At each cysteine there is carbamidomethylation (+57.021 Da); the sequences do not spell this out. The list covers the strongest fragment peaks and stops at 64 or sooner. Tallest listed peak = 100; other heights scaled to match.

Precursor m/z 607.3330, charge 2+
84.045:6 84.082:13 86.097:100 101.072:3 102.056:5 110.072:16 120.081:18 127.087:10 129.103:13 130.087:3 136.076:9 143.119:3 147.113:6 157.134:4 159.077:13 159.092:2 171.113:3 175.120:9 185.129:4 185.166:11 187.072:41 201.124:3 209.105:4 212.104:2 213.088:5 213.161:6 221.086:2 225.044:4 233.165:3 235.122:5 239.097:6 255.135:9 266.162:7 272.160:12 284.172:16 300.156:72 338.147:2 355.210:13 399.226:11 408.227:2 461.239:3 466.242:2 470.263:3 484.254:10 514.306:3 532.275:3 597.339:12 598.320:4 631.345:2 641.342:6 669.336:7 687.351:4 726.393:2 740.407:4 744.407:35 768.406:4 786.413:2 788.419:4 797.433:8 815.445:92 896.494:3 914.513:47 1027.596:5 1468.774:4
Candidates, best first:
#1 DALVAFLEAHK (confidence 99%)
Chemical formula: C56H88N14O16
Bonds covered: 9 of 10
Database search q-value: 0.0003
Source protein: Histidine--tRNA ligase (hisS, A0A7H8UED9)
Order taken from the database: D1-A2
Peak annotations:
* 86.097 = Imm-L/I
* 815.445 = y7
* 300.156 = b3
* 914.513 = y8
* 187.072 = b2
* 744.407 = y6
* 120.081 = Imm-F
* 284.172 = y2
* 110.072 = Imm-H
* 159.077 = a2
* 129.103 = y1-18
* 355.210 = y3
* 84.082 = Imm-K-17
* 272.160 = a3
* 597.339 = y5
* 399.226 = b4
* 185.166 = internal LV-28
* 484.254 = y4
* 797.433 = y7-18
* 266.162 = y2-18
* 147.113 = y1
* 84.045 = Imm-E-18
* 213.161 = internal LV
* 1027.596 = y9
* 102.056 = Imm-E
* 157.134 = internal AL-28
* 209.105 = internal AH
* 185.129 = internal AL
* 143.119 = internal VA-28
* 514.306 = y9^2+
* 171.113 = internal VA
* 130.087 = y1-17
* 470.263 = b5
* 461.239 = internal AFLE
* 896.494 = y8-18
* 466.242 = y4-18
* 408.227 = y7^2+
* 726.393 = y6-18
* 338.147 = internal EAH

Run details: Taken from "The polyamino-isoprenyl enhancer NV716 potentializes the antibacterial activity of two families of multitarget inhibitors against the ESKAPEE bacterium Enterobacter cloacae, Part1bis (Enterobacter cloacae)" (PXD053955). Sample species: Enterobacter cloacae. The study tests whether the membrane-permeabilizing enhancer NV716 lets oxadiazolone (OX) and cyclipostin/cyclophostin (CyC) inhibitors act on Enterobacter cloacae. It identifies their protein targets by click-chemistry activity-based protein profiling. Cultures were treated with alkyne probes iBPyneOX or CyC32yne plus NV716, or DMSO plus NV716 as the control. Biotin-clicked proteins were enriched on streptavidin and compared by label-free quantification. Recorded for this sample: strain: ATCC 23355; material: cell lysate; extract: streptavidin enrichment of click-labelled proteins. The protease here was trypsin. Acquisition was done on Q Exactive Plus. The peak lists were processed by MaxQuant, which moves fragments of known charge to their 1+ m/z.